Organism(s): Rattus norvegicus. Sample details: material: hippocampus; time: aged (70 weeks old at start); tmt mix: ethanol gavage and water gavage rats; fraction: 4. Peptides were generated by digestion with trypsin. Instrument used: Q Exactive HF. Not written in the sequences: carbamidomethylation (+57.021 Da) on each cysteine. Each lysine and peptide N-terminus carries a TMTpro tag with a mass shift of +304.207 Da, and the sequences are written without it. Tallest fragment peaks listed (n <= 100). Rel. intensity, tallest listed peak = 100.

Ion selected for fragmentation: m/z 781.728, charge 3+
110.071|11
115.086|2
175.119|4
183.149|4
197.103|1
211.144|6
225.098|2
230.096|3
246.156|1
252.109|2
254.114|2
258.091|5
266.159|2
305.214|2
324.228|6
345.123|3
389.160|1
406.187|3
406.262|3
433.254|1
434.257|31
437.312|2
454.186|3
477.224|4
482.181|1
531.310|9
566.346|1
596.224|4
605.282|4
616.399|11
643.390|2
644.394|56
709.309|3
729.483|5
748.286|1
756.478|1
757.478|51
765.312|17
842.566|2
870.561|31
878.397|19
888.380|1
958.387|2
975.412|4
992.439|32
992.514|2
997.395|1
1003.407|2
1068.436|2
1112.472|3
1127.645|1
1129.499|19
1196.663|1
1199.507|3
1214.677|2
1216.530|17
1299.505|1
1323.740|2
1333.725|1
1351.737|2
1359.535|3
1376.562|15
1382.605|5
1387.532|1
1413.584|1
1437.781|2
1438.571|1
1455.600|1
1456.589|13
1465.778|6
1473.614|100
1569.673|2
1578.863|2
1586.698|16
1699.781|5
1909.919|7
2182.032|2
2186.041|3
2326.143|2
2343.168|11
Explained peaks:
m/z 175.12: y1
m/z 246.16: y2
m/z 406.19: y3
m/z 477.22: y4
m/z 605.28: y5
m/z 765.31: y6
m/z 878.40: y7
m/z 992.44: y8
m/z 1129.50: y9
m/z 1216.53: y10
m/z 1376.56: y11
m/z 1473.61: y12
m/z 1586.70: y13
m/z 1699.78: y14
m/z 1909.92: y16
m/z 434.26: b1
m/z 531.31: b2
m/z 644.39: b3
m/z 757.48: b4
m/z 870.56: b5
m/z 1127.65: b7
m/z 1214.68: b8
m/z 1351.74: b9
m/z 1465.78: b10
m/z 1578.86: b11
m/z 389.16: y3-NH3
m/z 748.29: y6-NH3
m/z 975.41: y8-NH3
m/z 1112.47: y9-NH3
m/z 1199.51: y10-NH3
m/z 1359.54: y11-NH3
m/z 1455.60: y12-H2O
m/z 1456.59: y12-NH3
m/z 1569.67: y13-NH3
m/z 1196.66: b8-H2O
m/z 1333.73: b9-H2O
m/z 406.26: a1
m/z 616.40: a3
m/z 729.48: a4
m/z 842.57: a5
m/z 1323.74: a9
m/z 1437.78: a10
m/z 2343.17: parent
m/z 183.15: internal PI-CO
m/z 197.10: internal SH-CO
m/z 211.14: internal PI
m/z 225.10: internal SH
m/z 230.10: internal PC-CO
m/z 252.11: internal HN
m/z 258.09: internal PC
m/z 324.23: internal PII
m/z 345.12: internal PCS
m/z 437.31: internal PIIL
m/z 482.18: internal PCSH
m/z 596.22: internal PCSHN
m/z 709.31: internal PCSHNL
m/z 110.07: immonium H
m/z 305.21: whole tag
Shortlist: {"EPIILPCSHNLCQACAR": "99%"}
Modifications: only the fixed ones | Formula: C92[13C]7H164N28[15N]2O29S3 | Theoretical neutral mass: 2342.1618 Da | Matched intensity: 94% | Organism: Rattus norvegicus